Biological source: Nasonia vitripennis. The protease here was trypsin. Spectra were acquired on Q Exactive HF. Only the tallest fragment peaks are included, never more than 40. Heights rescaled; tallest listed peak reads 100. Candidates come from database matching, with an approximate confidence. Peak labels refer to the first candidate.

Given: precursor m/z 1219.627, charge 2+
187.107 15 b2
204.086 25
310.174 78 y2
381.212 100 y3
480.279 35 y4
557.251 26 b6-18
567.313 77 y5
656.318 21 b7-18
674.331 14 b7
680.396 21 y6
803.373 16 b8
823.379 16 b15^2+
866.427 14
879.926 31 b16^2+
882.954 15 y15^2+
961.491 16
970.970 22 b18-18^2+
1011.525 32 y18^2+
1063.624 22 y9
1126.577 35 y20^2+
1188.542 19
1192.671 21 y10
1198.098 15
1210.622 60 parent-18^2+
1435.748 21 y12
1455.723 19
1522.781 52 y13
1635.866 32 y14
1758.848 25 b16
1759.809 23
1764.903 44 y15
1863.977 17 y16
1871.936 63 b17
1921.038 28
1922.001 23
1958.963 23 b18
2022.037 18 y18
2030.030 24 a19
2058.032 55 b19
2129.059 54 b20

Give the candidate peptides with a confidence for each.
SVTETGVELSNEERNLLSVAYK, firm, 99%